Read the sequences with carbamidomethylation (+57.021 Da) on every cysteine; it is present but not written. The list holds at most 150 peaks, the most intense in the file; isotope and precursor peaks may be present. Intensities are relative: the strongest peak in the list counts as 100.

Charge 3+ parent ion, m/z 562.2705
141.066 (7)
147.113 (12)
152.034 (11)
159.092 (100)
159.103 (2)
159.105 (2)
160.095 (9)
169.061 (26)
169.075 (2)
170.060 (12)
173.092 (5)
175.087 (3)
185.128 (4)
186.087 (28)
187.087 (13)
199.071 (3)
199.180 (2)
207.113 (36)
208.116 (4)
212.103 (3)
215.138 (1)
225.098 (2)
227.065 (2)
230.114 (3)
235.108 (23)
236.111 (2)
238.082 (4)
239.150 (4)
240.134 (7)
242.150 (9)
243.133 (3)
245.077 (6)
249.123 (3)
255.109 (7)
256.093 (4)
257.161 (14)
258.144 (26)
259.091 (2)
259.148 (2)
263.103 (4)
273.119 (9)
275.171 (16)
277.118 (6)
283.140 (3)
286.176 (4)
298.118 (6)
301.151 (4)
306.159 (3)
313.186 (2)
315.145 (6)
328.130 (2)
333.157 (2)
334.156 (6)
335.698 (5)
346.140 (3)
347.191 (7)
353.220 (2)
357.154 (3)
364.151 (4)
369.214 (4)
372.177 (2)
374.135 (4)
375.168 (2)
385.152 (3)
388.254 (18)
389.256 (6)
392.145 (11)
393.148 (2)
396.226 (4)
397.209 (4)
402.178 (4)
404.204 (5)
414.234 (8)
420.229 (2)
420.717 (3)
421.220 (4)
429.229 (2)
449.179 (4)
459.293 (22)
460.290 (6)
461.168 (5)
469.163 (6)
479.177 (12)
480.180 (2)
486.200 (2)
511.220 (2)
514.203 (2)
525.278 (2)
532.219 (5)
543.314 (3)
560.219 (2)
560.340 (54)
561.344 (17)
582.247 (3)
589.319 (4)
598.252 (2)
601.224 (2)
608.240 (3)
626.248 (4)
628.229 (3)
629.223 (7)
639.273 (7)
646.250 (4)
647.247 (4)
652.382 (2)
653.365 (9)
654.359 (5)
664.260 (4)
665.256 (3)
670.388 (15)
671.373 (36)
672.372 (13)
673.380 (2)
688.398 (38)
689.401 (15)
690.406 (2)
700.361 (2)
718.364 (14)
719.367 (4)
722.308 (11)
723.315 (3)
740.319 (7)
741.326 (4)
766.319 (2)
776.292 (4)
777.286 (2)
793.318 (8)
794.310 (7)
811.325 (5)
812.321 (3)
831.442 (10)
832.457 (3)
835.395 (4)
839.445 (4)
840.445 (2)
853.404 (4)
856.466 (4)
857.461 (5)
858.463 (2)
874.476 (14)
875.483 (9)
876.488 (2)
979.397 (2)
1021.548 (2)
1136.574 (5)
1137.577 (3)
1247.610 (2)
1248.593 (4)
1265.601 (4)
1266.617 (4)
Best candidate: GQSFEDFWQTALQK
Estimated confidence: 0.99
Modified residues: none
Molecular formula: C77H109N19O24
Monoisotopic mass: 1683.7893 Da
Explained intensity: 71%
Bonds covered: 11 of 13
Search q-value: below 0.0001
Protein: Molybdopterin oxidoreductase (B9G79_10835, A0A1Z3N9A3)
Taxon: Bdellovibrio bacteriovorus
Measured neutral mass: 1683.790 Da
Residues whose order the peaks leave open: G1-Q2, F4-E5
Assignments: 159.09 is immonium W, 560.34 is y5, 688.40 is y6, 207.11 is int(SF-CO), 671.37 is y6-NH3, 186.09 is b2, 169.06 is b2-NH3, 258.14 is y2-NH3, 235.11 is int(SF), 459.29 is y4, 388.25 is y3, 561.34 is y5 13C, 275.17 is y2, 689.40 is y6 13C, 670.39 is y6-H2O, 874.48 is y7, 257.16 is y2-H2O, 672.37 is y6-NH3 13C, 147.11 is y1, 479.18 is int(SFED), 392.15 is int(FED), 242.15 is int(LQ), 875.48 is y7 13C, 273.12 is b3, 160.10 is immonium W 13C, 793.32 is b7-H2O, 414.23 is int(QTAL), 255.11 is b3-H2O, 315.15 is int(WQ), 277.12 is int(FE), 245.08 is int(ED), 334.16 is int(FW), 389.26 is y3 13C, 173.09 is int(TA), 1136.57 is y9, 811.33 is b7, 335.70 is y6-H2O(2+), 263.10 is int(DF), 646.25 is b6-H2O, 286.18 is int(TAL), 364.15 is int(SFE), 301.15 is int(QTA), 256.09 is b3-NH3, 208.12 is int(SF-CO) 13C, 856.47 is y7-H2O, 664.26 is b6, 402.18 is b4-H2O, 1248.59 is y10-NH3, 374.14 is int(FED-H2O), 185.13 is int(AL), 449.18 is int(DFW), 1137.58 is y9 13C, 543.31 is y5-NH3, 249.12 is int(FE-CO), 283.14 is int(QTA-H2O), 230.11 is int(QT), 812.32 is b7 13C, 346.14 is int(SFE-H2O), 212.10 is int(QT-H2O), 306.16 is int(FW-CO), 236.11 is int(SF) 13C, 259.15 is y2-NH3 13C, 876.49 is y7 13C2, 673.38 is y6-NH3 13C2, 429.23 is y7-NH3(2+), 979.40 is b8-H2O, 690.41 is y6 13C2, 227.07 is int(ED-H2O), 393.15 is int(FED) 13C, 313.19 is int(ALQ), 1247.61 is y10-H2O, 480.18 is int(SFED) 13C, 1021.55 is y8

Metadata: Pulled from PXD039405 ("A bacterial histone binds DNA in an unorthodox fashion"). The sample: organism: Bdellovibrio bacteriovorus; material: cells; extract: whole cell extract; method: Q Exactive, HCD, 120 min gradient. Proteins were digested with trypsin. Fragmentation mode: HCD.